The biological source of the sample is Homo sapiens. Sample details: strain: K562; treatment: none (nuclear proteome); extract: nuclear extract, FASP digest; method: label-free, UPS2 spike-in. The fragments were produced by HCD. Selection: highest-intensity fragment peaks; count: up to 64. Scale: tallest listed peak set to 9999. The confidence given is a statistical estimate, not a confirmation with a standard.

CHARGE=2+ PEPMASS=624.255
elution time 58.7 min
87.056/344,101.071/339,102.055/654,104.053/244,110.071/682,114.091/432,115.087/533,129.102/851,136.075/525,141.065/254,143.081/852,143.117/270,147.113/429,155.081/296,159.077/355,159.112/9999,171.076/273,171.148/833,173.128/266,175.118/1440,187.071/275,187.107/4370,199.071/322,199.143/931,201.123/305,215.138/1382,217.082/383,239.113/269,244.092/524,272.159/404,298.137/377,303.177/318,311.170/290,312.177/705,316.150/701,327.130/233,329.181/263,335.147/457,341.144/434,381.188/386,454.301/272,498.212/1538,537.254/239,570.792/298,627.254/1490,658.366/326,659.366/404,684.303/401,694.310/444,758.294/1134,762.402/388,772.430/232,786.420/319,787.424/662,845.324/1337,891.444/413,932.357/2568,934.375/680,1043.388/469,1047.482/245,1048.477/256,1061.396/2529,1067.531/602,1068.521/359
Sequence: SVESSMEYC(cam)R [high, 99%]
Modifications: carbamidomethylation on C9
Calculated mass: 1246.4958 Da
Share of listed intensity explained: 60%
Backbone bonds with an ion: 8 of 9
Protein: Integrator complex subunit 13 (INTS13, Q9NVM9)
Organism: Homo sapiens
Fragment annotation: 159.112 is a2; 187.107 is b2; 932.357 is y7; 1061.396 is y8; 498.212 is y3; 627.254 is y4; 175.118 is y1; 845.324 is y6; 758.294 is y5; 316.150 is b3; 102.055 is E immonium; 136.075 is Y immonium; 1043.388 is y8-H2O; 335.147 is y2; 217.082 is ES internal; 298.137 is b3-H2O; 199.071 is ES-H2O internal; 104.053 is M immonium